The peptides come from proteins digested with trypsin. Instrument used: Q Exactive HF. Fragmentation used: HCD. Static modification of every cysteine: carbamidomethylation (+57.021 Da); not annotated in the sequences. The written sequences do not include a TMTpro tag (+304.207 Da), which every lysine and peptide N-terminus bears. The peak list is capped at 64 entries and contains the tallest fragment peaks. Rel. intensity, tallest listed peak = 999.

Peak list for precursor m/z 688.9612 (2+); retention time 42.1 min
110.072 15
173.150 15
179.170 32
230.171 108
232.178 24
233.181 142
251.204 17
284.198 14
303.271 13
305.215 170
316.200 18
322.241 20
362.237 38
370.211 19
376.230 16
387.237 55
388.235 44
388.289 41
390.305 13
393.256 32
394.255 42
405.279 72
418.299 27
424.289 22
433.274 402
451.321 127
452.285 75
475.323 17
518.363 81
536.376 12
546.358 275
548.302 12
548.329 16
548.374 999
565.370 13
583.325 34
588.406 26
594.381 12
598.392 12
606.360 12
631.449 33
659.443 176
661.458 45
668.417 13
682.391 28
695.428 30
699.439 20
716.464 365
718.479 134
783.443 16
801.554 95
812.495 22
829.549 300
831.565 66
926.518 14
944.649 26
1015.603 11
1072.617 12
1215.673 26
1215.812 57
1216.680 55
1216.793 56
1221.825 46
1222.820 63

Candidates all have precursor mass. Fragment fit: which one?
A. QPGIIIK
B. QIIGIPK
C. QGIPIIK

Option B. Per candidate, the matched b and y ions number 3 for A, 11 for B and 3 for C.

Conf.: 0.99
Fragment assignments: {"y2": 548.37, "b1": 433.27, "b4": 716.46, "b5": 829.55, "b2": 546.36, "b3": 659.44, "cleaved tag": 305.22, "y4": 718.48, "y1": 451.32, "a5": 801.55, "a2": 518.36, "a1": 405.28, "y5": 831.57, "y3": 661.46, "a3": 631.45, "y6": 944.65, "b4-NH3": 699.44, "IIG internal": 284.20}